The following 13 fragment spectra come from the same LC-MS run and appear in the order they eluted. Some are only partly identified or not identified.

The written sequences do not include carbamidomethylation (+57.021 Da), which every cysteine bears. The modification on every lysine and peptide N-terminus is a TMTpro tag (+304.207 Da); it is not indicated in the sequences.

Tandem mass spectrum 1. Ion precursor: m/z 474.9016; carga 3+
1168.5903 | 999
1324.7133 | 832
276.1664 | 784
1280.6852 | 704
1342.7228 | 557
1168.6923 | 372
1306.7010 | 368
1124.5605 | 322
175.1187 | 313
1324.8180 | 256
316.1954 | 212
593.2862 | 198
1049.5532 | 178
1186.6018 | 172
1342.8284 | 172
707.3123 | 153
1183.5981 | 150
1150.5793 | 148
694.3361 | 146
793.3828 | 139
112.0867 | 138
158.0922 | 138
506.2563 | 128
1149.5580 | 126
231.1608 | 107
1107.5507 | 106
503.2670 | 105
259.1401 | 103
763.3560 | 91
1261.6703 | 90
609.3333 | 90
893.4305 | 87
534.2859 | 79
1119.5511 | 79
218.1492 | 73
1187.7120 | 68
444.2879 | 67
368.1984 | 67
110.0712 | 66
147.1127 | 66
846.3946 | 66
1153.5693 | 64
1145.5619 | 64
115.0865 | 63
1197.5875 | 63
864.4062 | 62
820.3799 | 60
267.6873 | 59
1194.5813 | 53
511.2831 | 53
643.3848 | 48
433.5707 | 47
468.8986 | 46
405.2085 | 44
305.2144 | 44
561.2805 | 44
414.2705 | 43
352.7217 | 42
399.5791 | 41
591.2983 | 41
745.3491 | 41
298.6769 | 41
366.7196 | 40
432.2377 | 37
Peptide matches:
#1 RTS(+79.97)TSTETR (good, 90%)
#2 RT(+79.97)STSTETR (speculative, 10%)
The peaks do not settle the modification site.
Modified residues: phosphorylation on S3
Molecular formula: C47[13C]7H97N16[15N]2O24P
Organism: Rattus norvegicus
Annotation (first sequence):
- y1, 175.12
- y2, 276.17
- y3, 405.21
- y4, 506.26
- y5, 593.29
- y6, 694.34
- b1++, 231.16
- y1-NH3, 158.09
- y2-NH3, 259.14
- y7-H3PO4, 763.36
- y8-H3PO4, 864.41
- b3-H3PO4++, 316.20
- b4-H3PO4++, 366.72
- b7-H3PO4, 1049.55
- precursor-H2O+++, 468.90
- imm R-NH3, 112.09
- cleaved tag, 305.21

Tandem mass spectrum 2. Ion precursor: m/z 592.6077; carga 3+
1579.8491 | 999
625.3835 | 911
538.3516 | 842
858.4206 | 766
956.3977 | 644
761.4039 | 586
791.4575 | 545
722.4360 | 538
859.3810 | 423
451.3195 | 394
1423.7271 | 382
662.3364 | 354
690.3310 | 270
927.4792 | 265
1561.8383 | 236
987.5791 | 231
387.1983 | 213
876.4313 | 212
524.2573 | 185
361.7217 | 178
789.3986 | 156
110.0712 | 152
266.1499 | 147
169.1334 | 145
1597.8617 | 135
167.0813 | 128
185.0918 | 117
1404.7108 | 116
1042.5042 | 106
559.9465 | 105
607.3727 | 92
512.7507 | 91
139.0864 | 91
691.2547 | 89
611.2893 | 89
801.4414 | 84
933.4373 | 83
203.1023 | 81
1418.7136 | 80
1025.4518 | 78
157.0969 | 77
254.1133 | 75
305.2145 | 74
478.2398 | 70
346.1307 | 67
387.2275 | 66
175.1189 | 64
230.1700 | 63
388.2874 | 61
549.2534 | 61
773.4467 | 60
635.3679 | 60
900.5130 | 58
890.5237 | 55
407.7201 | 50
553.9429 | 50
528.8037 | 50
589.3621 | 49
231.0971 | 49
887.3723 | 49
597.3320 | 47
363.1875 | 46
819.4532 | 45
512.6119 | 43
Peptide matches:
#1 AT(+79.97)TDNS(+79.97)PSSK (tentative, 55%)
#2 ATT(+79.97)DNS(+79.97)PSSK (tentative, 40%)
The peaks do not settle the modification site.
Organism: Rattus norvegicus
Annotation (first sequence):
- y1, 451.32
- y2, 538.35
- y3, 625.38
- y4, 722.44
- y4++, 361.72
- y3-H2O, 607.37
- y5-H3PO4, 791.46
- b5-H3PO4, 789.40
- b6-H3PO4, 956.40
- precursor-H3PO4+++, 559.95
- cleaved tag, 305.21

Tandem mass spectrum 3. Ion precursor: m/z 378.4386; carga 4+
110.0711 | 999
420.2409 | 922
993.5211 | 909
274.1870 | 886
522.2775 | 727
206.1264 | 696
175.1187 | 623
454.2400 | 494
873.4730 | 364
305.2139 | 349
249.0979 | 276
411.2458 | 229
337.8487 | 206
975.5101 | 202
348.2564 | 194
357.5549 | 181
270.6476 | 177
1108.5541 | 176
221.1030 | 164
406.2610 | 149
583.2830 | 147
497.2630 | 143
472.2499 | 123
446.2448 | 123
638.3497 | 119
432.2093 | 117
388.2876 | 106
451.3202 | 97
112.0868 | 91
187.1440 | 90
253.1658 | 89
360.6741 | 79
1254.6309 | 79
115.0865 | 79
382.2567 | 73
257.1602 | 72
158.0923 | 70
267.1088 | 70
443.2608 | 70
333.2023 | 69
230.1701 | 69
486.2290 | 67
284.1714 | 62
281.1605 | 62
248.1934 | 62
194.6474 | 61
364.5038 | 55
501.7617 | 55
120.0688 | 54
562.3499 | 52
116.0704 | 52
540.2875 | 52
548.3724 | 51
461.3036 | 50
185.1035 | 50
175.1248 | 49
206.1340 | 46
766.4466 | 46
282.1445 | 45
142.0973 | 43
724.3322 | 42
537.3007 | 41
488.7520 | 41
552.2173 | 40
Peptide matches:
#1 DLRS(+79.97)DEHVR (firm, 99%)
Modified residues: phosphorylation on S4
Molecular formula: C53[13C]7H101N18[15N]2O23P
Organism: Rattus norvegicus
Annotation:
- y1, 175.12
- y2, 274.19
- y3, 411.25
- y3++, 206.13
- y4, 540.29
- y4++, 270.65
- y8+++, 364.50
- b1, 420.24
- b5++, 486.23
- y1-NH3, 158.09
- y2-NH3, 257.16
- y4-H2O, 522.28
- y6-H3PO4, 724.33
- y8-H3PO4, 993.52
- y8-H3PO4++, 497.26
- b5-H3PO4, 873.47
- b6-H3PO4++, 501.76
- int EH-H2O, 249.10
- int EH, 267.11
- int LRS(+79.97)D, 552.22
- imm H, 110.07
- imm R-NH3, 112.09
- cleaved tag, 305.21

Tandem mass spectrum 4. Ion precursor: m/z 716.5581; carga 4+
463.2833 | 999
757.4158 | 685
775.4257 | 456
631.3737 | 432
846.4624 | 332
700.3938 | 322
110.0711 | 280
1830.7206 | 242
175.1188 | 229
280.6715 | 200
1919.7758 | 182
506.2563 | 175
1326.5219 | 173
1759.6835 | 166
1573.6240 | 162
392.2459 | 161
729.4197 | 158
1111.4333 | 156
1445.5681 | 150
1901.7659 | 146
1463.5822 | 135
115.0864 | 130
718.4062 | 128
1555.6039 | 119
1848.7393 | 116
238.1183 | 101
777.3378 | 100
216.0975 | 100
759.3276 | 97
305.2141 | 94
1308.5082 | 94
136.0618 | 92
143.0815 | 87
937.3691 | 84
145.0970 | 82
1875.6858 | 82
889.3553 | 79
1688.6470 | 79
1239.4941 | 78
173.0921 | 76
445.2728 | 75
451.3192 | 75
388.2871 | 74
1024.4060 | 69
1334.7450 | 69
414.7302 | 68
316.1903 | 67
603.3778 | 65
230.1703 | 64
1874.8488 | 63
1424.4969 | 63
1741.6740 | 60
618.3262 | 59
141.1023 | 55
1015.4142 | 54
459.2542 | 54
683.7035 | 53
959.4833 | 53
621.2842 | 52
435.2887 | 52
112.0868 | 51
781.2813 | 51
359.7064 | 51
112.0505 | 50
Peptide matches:
#1 SAPASGAAAADQHSQSSCSS(+79.97)DTTER (tentative, 55%)
#2 SAPASGAAAADQHSQSSCS(+79.97)SDTTER (tentative, 45%)
The peaks do not settle the modification site.
Organism: Rattus norvegicus
Annotation (first sequence):
- y1, 175.12
- y4, 506.26
- y5, 621.28
- y12, 1424.50
- y13++, 781.28
- y16, 1875.69
- b1, 392.25
- b2, 463.28
- b4, 631.37
- b5, 718.41
- b6, 775.43
- b7, 846.46
- y7-H3PO4, 777.34
- y8-H3PO4, 937.37
- y9-H3PO4, 1024.41
- y10-H3PO4, 1111.43
- y11-H3PO4, 1239.49
- y12-H3PO4, 1326.52
- y13-H3PO4, 1463.58
- y16-H3PO4++, 889.36
- y17-H3PO4, 1848.74
- y18-H3PO4, 1919.78
- b2-H2O, 445.27
- b5-H2O, 700.39
- b6-H2O, 757.42
- a2, 435.29
- a4, 603.38
- int AA-CO, 115.09
- int AA, 143.08
- int SQ, 216.10
- imm H, 110.07
- imm R-NH3, 112.09
- cleaved tag, 305.21

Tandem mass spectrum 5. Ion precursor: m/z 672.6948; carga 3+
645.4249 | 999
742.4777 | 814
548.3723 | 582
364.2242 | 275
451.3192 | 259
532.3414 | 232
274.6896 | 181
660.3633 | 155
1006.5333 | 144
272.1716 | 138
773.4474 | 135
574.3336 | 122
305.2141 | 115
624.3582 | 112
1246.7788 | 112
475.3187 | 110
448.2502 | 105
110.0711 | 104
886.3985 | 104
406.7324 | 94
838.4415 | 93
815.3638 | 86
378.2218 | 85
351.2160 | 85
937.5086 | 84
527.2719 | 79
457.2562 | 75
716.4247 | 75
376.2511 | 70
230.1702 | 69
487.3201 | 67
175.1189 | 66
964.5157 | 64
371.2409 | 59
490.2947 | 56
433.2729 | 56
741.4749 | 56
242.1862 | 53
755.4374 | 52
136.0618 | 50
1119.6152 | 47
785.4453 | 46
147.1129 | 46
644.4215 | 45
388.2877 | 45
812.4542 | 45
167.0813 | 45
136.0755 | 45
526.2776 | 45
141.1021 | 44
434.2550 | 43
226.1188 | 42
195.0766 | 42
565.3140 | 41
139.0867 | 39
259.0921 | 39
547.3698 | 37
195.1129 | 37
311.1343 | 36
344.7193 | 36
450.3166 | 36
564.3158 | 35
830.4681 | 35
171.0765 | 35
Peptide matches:
#1 GAGTS(+79.97)LGTSSAPPPK (tentative, 50%)
#2 GAGT(+79.97)SLGTSSAPPPK (speculative, 30%)
#3 GAGTSLGTS(+79.97)SAPPPK (speculative, 5%)
#4 GAGTSLGT(+79.97)SSAPPPK (speculative, 5%)
The peaks do not settle the modification site.
Organism: Rattus norvegicus
Annotation (first sequence):
- y1, 451.32
- y2, 548.37
- y2++, 274.69
- y3, 645.42
- y4, 742.48
- b2, 433.27
- b3, 490.29
- b5-H3PO4, 660.36
- b6-H3PO4, 773.45
- b7-H3PO4, 830.47
- int PP, 195.11
- cleaved tag, 305.21

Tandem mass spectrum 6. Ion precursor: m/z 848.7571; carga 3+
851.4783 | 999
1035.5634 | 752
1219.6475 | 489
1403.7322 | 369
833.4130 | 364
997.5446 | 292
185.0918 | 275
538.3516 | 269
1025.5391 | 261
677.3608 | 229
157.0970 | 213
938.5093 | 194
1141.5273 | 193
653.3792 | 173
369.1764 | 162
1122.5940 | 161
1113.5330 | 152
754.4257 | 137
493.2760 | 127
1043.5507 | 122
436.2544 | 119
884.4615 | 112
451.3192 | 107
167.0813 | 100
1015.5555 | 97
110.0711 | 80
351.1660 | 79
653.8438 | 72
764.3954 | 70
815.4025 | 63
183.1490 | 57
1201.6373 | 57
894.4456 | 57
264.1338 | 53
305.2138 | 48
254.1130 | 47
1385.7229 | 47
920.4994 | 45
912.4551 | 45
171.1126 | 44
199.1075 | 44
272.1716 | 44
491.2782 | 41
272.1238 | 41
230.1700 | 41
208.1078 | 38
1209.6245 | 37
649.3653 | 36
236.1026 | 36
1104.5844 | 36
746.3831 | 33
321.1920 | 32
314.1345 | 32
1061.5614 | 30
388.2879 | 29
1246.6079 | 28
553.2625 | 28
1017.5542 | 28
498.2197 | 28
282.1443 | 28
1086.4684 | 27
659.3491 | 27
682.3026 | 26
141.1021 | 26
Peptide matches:
#1 MGPSSS(+79.97)PIPSPSPSPTDSK (firm, 98%)
Modified residues: phosphorylation on S6
Molecular formula: C94[13C]14H177N22[15N]4O39PS
Organism: Rattus norvegicus
Annotation:
- y1, 451.32
- y2, 538.35
- y3, 653.38
- y4, 754.43
- y5, 851.48
- y6, 938.51
- y7, 1035.56
- y8, 1122.59
- y9, 1219.65
- y10++, 653.84
- y11, 1403.73
- b1, 436.25
- b2, 493.28
- b4, 677.36
- b5, 764.40
- b8, 1141.53
- y6-H2O, 920.50
- y7-H2O, 1017.55
- y8-H2O, 1104.58
- y9-H2O, 1201.64
- y11-H2O, 1385.72
- b4-H2O, 659.35
- b5-H2O, 746.38
- b6-H3PO4, 833.41
- b8-H3PO4, 1043.55
- a4, 649.37
- a8, 1113.53
- int PS-CO, 157.10
- int PS-H2O, 167.08
- int PT-CO, 171.11
- int PS, 185.09
- int PT, 199.11
- int PSS-H2O, 254.11
- int PSP-H2O, 264.13
- int PSS, 272.12
- int PSP, 282.14
- int PTD, 314.13
- int PSPS, 369.18
- int PSPTD, 498.22
- int PSPSPS, 553.26
- cleaved tag, 305.21

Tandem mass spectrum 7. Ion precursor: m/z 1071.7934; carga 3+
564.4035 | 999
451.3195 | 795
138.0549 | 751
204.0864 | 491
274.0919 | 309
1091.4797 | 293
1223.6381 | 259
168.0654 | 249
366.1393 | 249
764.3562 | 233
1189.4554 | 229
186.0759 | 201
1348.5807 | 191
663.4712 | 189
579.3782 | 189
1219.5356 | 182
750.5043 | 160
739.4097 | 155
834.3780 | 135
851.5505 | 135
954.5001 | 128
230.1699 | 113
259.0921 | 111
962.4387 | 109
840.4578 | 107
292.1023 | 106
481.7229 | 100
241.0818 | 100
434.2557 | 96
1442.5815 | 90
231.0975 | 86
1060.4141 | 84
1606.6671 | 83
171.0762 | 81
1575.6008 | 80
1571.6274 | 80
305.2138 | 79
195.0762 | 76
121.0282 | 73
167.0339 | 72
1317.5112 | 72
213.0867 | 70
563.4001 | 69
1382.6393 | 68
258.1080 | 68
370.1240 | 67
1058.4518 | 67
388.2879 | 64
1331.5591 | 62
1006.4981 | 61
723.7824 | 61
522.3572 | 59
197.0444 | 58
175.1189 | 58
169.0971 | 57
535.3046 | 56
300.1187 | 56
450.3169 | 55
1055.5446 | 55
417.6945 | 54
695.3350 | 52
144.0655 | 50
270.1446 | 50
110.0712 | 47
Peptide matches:
#1 ETCS(+79.97)PVS(+79.97)EGEEFSSPATNTCGAK (fair, 70%)
#2 ETCS(+79.97)PVSEGEEFSS(+79.97)PATNTCGAK (speculative, 20%)
#3 ETCS(+79.97)PVSEGEEFS(+79.97)SPATNTCGAK (speculative, 5%)
The peaks do not settle the modification site.
Organism: Rattus norvegicus
Annotation (first sequence):
- y1, 451.32
- y2, 522.36
- y3, 579.38
- y4, 739.41
- y5, 840.46
- y6, 954.50
- y7, 1055.54
- y9, 1223.64
- b1, 434.26
- b2, 535.30
- b3, 695.34
- b6, 1058.45
- b4-H3PO4, 764.36
- b10-H3PO4, 1442.58
- b11-H3PO4, 1571.63
- int PAT, 270.14
- cleaved tag, 305.21

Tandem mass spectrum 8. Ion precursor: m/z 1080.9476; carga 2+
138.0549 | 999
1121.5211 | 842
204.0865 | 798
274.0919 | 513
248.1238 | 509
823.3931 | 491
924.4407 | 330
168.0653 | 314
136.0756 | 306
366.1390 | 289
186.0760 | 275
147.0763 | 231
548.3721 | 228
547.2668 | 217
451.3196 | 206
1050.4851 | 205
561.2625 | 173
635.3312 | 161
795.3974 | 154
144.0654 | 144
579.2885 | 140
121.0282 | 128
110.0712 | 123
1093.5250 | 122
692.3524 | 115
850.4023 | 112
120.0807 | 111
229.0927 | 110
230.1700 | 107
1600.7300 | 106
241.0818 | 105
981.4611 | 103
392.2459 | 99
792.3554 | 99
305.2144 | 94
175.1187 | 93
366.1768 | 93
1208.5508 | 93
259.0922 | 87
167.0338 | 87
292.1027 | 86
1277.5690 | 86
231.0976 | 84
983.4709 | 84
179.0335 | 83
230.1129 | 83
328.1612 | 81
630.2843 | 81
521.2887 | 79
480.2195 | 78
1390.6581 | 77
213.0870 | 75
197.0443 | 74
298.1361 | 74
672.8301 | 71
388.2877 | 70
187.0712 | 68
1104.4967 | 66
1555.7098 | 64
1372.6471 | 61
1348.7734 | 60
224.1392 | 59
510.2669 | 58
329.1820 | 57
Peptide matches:
#1 SENGMTGS(+79.97)ASS(+79.97)LNNVTQ (good, 95%)
Modified residues: phosphorylation on S8 and phosphorylation on S11
Molecular formula: C73[13C]7H136N22[15N]2O39P2S
Organism: Rattus norvegicus
Annotation:
- y1, 147.08
- y2, 248.12
- b1, 392.25
- b2, 521.29
- b3, 635.33
- b4, 692.35
- b5, 823.39
- b6, 924.44
- b7, 981.46
- y2-H2O, 230.11
- y2-NH3, 231.10
- y3-H2O, 329.18
- b8-H3PO4, 1050.49
- b9-H3PO4, 1121.52
- b10-H3PO4, 1208.55
- a5, 795.40
- int NNV, 328.16
- cleaved tag, 305.21

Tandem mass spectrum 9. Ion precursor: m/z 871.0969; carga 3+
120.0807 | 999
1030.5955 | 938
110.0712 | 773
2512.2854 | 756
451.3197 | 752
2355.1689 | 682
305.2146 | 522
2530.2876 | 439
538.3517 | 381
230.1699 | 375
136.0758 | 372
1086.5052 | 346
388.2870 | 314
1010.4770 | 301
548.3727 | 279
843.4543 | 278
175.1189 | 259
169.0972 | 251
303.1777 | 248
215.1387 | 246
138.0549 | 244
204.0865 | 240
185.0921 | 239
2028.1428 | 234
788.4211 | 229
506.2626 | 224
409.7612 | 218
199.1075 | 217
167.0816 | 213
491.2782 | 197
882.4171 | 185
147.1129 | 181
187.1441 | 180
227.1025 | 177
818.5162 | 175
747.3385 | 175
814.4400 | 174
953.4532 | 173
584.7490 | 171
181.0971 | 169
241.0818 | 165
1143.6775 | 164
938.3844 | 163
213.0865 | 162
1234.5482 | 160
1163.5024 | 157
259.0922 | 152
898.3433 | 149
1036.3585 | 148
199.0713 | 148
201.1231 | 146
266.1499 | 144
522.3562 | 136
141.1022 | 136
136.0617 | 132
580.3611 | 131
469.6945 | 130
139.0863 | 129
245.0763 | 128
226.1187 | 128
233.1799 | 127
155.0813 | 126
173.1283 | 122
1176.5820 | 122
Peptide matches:
#1 S(+79.97)DSCSDFTAILPDKPNR (tentative, 50%)
#2 SDSCS(+79.97)DFTAILPDKPNR (speculative, 20%)
#3 SDS(+79.97)CSDFTAILPDKPNR (speculative, 20%)
The peaks do not settle the modification site.
Annotation (first sequence):
- y1, 175.12
- y4, 818.52
- y4++, 409.76
- y6, 1030.60
- y7, 1143.68
- b6, 1036.36
- b6-H3PO4, 938.38
- imm F, 120.08
- cleaved tag, 305.21

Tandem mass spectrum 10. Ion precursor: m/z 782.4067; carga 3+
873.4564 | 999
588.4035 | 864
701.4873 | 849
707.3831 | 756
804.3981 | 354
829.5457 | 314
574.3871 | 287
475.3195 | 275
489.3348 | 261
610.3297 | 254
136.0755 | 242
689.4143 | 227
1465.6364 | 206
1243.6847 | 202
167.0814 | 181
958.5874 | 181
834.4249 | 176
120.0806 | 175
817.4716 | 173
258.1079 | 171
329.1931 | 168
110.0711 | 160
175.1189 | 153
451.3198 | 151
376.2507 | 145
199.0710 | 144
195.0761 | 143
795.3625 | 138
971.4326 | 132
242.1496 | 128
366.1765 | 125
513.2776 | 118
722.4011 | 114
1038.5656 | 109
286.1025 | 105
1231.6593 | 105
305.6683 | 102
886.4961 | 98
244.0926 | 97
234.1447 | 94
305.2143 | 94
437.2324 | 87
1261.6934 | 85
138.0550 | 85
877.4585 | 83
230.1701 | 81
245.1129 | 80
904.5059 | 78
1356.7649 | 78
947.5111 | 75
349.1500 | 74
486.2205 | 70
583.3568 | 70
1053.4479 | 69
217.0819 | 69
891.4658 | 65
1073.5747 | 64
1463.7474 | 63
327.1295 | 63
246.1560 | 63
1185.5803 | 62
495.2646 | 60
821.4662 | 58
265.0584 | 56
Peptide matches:
#1 ALVIQESESLPS(+79.97)PPPSPGR (firm, 99%)
Modified residues: phosphorylation on S12
Molecular formula: C94[13C]7H167N24[15N]2O35P
Organism: Rattus norvegicus
Annotation:
- y1, 175.12
- y3, 329.19
- y5, 513.28
- y6, 610.33
- y6++, 305.67
- y7, 707.38
- y9, 971.43
- y9++, 486.22
- b1, 376.25
- b2, 489.33
- b3, 588.40
- b4, 701.49
- b5, 829.55
- b6, 958.59
- b9, 1261.69
- y5-H2O, 495.26
- y9-H3PO4, 873.46
- y9-H3PO4++, 437.23
- y11-H3PO4, 1073.57
- b9-H2O, 1243.68
- b10-H2O, 1356.76
- int ES-H2O, 199.07
- int ES, 217.08
- int IQ, 242.15
- int QE, 258.11
- int PS(+79.97), 265.06
- cleaved tag, 305.21

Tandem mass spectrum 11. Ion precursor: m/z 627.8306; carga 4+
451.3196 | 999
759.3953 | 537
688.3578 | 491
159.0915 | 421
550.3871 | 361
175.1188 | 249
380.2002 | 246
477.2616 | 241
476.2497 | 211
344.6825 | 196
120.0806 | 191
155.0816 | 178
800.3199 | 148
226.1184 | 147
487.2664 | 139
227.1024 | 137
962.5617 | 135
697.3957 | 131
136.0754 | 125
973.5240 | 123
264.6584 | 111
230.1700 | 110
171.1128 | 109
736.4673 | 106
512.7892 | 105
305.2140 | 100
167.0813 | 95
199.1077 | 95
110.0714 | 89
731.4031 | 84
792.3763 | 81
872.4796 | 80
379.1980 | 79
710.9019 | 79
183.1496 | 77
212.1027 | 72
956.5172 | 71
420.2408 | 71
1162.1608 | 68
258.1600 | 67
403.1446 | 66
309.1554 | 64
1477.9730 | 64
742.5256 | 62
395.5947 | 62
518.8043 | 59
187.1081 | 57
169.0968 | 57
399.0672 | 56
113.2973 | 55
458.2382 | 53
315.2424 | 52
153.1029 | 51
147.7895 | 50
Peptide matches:
#1 DGPNALTPPPTT(+79.97)PEWVK (fair, 80%)
#2 DGPNALTPPPT(+79.97)TPEWVK (speculative, 15%)
The peaks do not settle the modification site.
Annotation (first sequence):
- y1, 451.32
- y2, 550.39
- y3, 736.47
- y5, 962.56
- b1, 420.24
- b2, 477.26
- b4, 688.36
- b5, 759.40
- b6, 872.48
- b7, 973.52
- a5, 731.40
- int GP, 155.08
- int TP-CO, 171.11
- int TP, 199.11
- int PN, 212.10
- int PE, 227.10
- imm W, 159.09
- cleaved tag, 305.21

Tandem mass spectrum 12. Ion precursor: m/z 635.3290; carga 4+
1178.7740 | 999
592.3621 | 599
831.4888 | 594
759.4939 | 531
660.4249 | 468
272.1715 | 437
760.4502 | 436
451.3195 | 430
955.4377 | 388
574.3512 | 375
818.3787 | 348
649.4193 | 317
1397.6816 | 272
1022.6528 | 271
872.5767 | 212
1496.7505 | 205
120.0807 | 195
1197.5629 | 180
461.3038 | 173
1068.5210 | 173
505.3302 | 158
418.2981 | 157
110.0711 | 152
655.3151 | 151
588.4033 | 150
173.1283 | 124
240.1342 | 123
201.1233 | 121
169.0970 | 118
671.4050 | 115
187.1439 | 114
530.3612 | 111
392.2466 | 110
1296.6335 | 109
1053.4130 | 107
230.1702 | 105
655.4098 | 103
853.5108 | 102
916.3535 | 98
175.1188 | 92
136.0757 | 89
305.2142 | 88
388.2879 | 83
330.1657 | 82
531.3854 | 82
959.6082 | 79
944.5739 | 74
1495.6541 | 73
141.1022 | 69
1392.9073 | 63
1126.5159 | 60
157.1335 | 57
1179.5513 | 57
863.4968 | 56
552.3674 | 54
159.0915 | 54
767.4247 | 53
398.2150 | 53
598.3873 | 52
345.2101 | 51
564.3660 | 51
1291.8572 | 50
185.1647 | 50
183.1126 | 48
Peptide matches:
#1 SLSPAAIVTVELHYEQGS(+79.97)PR (firm, 99%)
Modified residues: phosphorylation on S18
Molecular formula: C103[13C]7H178N27[15N]2O37P
Organism: Rattus norvegicus
Annotation:
- y1, 175.12
- y2, 272.17
- y7, 916.35
- y8, 1053.41
- y12, 1495.65
- b1, 392.25
- b2, 505.33
- b3, 592.36
- b5, 760.45
- b6, 831.49
- b7, 944.57
- y4-H3PO4, 398.22
- y6-H3PO4, 655.32
- y7-H3PO4, 818.38
- y8-H3PO4, 955.44
- y9-H3PO4, 1068.52
- y10-H3PO4, 1197.56
- y11-H3PO4, 1296.63
- y12-H3PO4, 1397.68
- y13-H3PO4, 1496.75
- b3-H2O, 574.35
- b4-H2O, 671.41
- a3, 564.37
- int PA-CO, 141.10
- int PA, 169.10
- int LS-CO, 173.13
- int LS-H2O, 183.11
- int LS, 201.12
- int PAA, 240.13
- int TVE, 330.17
- imm H, 110.07
- imm Y, 136.08
- cleaved tag, 305.21

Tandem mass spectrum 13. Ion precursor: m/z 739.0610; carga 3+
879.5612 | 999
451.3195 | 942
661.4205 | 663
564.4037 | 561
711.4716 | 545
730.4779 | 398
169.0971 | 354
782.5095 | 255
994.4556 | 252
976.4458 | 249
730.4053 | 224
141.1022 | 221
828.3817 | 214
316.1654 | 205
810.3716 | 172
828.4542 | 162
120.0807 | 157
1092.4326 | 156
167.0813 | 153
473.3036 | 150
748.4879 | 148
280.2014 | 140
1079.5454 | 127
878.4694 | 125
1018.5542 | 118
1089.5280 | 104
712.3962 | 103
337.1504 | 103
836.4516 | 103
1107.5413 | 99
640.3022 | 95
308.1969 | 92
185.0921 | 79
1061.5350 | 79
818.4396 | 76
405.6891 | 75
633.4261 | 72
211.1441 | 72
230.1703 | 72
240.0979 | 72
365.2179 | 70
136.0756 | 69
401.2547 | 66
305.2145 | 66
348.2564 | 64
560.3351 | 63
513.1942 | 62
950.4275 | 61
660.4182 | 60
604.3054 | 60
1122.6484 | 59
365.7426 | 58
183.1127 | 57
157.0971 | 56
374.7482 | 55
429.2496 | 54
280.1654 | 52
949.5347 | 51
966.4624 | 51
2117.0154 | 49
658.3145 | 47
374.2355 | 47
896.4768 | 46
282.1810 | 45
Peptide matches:
#1 S(+79.97)VSTS(+79.97)PSILPAFLK (fair, 80%)
#2 S(+79.97)VST(+79.97)SPSILPAFLK (speculative, 10%)
#3 SVS(+79.97)TS(+79.97)PSILPAFLK (speculative, 5%)
The peaks do not settle the modification site.
Organism: Rattus norvegicus
Annotation (first sequence):
- y1, 451.32
- y2, 564.40
- y3, 711.47
- y4, 782.51
- y5, 879.56
- b3, 658.31
- b2-H3PO4, 473.30
- b3-H3PO4, 560.34
- b3-H2O, 640.30
- b5-H3PO4, 828.38
- b7-H2O, 1092.43
- int PA-CO, 141.10
- int PS-CO, 157.10
- int PS-H2O, 167.08
- int PA, 169.10
- int PS, 185.09
- int LP, 211.14
- int LPA, 282.18
- int PAF, 316.17
- int LPAF, 429.25
- imm F, 120.08
- cleaved tag, 305.21

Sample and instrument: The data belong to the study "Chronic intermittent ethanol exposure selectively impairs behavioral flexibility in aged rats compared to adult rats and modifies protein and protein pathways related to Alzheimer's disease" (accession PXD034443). Species: Rattus norvegicus. Sample conditions: material: hippocampus; time: young adult (8 weeks old at start); extract: phosphopeptide enrichment; tmt mix: ethanol gavage and water gavage rats; fraction: 3. The proteins had been digested by trypsin. For these measurements the instrument was Q Exactive HF.